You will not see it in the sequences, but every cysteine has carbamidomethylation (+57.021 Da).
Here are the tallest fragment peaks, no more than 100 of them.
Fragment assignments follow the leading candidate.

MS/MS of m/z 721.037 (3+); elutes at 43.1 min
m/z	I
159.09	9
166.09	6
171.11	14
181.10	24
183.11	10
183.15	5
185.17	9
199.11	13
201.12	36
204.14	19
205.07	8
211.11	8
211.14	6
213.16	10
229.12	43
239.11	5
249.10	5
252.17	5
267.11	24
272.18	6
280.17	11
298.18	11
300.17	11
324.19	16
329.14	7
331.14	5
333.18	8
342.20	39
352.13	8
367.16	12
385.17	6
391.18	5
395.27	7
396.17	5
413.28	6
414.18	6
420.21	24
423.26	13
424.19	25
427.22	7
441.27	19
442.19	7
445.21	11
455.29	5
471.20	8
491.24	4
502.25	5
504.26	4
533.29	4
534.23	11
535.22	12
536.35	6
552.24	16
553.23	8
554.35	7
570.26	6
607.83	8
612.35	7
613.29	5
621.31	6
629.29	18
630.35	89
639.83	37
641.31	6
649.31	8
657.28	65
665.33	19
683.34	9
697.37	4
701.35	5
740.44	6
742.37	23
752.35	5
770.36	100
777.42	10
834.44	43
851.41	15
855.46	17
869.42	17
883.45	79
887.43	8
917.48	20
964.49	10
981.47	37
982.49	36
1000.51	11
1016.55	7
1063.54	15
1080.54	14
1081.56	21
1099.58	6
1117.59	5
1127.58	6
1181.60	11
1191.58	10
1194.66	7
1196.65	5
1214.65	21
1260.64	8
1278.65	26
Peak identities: 204.14 (y(2)); 333.18 (y(3)); 420.21 (y(4)); 533.29 (y(5)); 630.35 (y(6)); 777.42 (y(7)); 834.44 (y(8)); 981.47 (y(9)); 491.24 (y(9)(2+)); 1080.54 (y(10)); 1181.60 (y(11)); 1278.65 (y(12)); 639.83 (y(12)(2+)); 267.11 (b(2)); 414.18 (b(3)); 471.20 (b(4)); 657.28 (b(5)); 329.14 (b(5)(2+)); 770.36 (b(6)); 883.45 (b(7)); 1081.56 (b(9)); 917.48 (y(9)-64); 1016.55 (y(10)-64); 1117.59 (y(11)-64); 1214.65 (y(12)-64); 1260.64 (y(12)-18); 607.83 (y(12)-64(2+)); 249.10 (b(2)-18); 396.17 (b(3)-18); 752.35 (b(6)-18); 1063.54 (b(9)-18); 239.11 (a(2)); 629.29 (a(5)); 742.37 (a(6)); 855.46 (a(7)); 171.11 (internal PT-28); 181.10 (internal PT-18); 183.11 (internal TV-18); 183.15 (internal LP-28); 199.11 (internal PT); 201.12 (internal TV); 205.07 (internal M(+15.99)G); 211.14 (internal LP); 272.18 (internal WI-28); 280.17 (internal PTV-18); 298.18 (internal PTV); 300.17 (internal WI); 352.13 (internal M(+15.99)GF); 391.18 (internal FGW); 427.22 (internal PLSE); 445.21 (internal PTVM(+15.99)); 504.26 (internal FGWI); 649.31 (internal PTVM(+15.99)GF); 159.09 (Imm-W)
Potential peptides:
* HEFGWILPTVM(+15.99)GFPLSEGK, 99%
PTMs: oxidation on M11 | Elemental formula: C102H149N23O27S | Calculated mass: 2160.0714 Da | Bonds covered: 16 of 18 | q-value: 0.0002 | From protein: Carboxylic ester hydrolase (LOC100050685, A0A9L0SFT5) | Organism: Equus caballus | Observed mass: 2160.089 Da | Residues the ladder does not order: H1-E2, G18-K19

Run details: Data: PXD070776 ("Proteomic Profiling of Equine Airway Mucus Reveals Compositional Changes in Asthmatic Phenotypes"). Organism: Equus caballus. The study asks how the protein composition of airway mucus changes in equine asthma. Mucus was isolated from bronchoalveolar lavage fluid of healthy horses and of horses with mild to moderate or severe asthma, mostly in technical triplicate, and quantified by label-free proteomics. Conditions of this sample: material: airway mucus from bronchoalveolar lavage fluid; extract: Alcian Blue precipitated mucus pellet, FASP tryptic digest. Proteolysis was carried out with trypsin. MS2 spectra: HCD, acquired on Q Exactive HF.